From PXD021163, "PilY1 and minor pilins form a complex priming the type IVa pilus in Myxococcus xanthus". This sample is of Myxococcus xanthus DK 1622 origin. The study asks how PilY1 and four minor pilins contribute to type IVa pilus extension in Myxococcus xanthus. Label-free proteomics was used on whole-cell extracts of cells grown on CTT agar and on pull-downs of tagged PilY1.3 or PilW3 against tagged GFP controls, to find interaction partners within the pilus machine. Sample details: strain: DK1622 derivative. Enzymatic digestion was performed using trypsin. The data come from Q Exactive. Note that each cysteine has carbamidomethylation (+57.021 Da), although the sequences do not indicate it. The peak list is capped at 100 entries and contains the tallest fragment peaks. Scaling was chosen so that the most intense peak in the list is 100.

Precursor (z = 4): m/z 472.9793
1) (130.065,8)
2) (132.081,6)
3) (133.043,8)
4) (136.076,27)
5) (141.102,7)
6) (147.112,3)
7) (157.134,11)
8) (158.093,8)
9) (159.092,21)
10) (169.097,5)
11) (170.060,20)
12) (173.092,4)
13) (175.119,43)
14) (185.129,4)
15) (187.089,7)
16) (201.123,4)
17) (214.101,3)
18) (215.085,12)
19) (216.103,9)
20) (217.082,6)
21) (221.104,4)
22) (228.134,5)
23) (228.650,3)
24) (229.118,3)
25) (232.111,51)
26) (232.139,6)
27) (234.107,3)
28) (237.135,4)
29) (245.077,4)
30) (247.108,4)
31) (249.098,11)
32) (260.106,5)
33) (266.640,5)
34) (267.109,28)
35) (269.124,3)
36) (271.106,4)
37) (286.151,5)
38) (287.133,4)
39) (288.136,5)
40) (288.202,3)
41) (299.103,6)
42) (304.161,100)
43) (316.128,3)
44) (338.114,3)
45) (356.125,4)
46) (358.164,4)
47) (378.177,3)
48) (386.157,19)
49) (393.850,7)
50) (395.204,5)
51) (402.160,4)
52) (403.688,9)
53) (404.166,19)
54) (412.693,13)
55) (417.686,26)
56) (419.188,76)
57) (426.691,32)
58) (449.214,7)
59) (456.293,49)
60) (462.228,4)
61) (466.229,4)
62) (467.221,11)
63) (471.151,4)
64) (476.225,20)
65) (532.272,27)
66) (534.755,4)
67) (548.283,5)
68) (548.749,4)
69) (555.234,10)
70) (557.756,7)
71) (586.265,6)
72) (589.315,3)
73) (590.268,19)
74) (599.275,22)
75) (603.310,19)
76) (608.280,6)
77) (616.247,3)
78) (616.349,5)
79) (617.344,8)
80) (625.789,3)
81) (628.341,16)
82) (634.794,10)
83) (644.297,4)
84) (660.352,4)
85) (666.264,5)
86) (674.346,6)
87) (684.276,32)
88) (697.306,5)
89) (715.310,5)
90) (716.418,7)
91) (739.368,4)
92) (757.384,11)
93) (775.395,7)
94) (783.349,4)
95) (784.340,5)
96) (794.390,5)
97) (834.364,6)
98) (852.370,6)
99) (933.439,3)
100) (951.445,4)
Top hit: EHHPDVHVYTAAIDER, 0.99
Modified residues: none
Monoisotopic mass: 1887.8864 Da
Mass error: +0.9 ppm
Cleavages seen: 13 of 15
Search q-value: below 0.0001
Taxon: Myxococcus xanthus
Observed mass: 1887.888 Da
Explained peaks:
Imm-Y	136.08
int AI-CO	157.13
y1-NH3	158.09
int TA	173.09
y1	175.12
int AI	185.13
int ID-CO	201.12
int DE-CO	217.08
int ID	229.12
int VH	237.14
int DE	245.08
b2-H2O	249.10
y4²⁺	266.64
b2	267.11
y2-H2O	286.15
y2-NH3	287.13
y2	304.16
b6²⁺	358.16
b3-H2O	386.16
y3-NH3	402.16
b3	404.17
b7-H2O²⁺	417.69
y3	419.19
b7²⁺	426.69
int HPDV	449.21
b8-H2O²⁺	467.22
b8²⁺	476.23
y4	532.27
int PDVHV	548.28
b9-H2O²⁺	548.75
b9²⁺	557.76
b10-H2O²⁺	599.28
y5	603.31
b10²⁺	608.28
b5	616.25
b11-H2O²⁺	634.79
y6	674.35
b6-H2O	697.31
b6	715.31
y7-H2O	757.38
y7	775.40
b7-H2O	834.36
b7	852.37
b8-H2O	933.44
b8	951.45